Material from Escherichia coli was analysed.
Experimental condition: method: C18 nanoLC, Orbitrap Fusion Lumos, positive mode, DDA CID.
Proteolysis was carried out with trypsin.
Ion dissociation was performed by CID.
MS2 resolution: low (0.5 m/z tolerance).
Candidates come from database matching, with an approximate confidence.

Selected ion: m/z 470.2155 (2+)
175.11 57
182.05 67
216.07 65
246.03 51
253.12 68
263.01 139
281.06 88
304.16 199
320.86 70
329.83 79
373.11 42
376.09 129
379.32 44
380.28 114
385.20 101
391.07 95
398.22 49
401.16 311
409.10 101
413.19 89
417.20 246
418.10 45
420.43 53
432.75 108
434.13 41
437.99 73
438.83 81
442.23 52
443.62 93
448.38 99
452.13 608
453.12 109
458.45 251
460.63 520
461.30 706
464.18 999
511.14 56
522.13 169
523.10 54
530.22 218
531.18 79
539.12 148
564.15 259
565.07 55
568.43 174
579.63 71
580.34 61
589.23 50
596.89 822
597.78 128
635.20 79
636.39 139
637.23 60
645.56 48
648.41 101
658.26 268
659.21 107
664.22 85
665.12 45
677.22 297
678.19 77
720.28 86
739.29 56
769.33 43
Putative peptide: DM[+15.9949]LYPER
Assignment confidence: 0.99
Also possible: none found
Calculated monoisotopic mass: 938.4168 Da | Error: -0.3 ppm | Cleavages seen: 5 of 6 | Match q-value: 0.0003
Fragment matches: prec-H2O++ 461.30; y3 401.16; y5 677.22; y4 564.15; y2 304.16; b4 539.12; b2 263.01; b3 376.09; y5 iso1 678.19; y1 175.11; a4 511.14; y4 iso1 565.07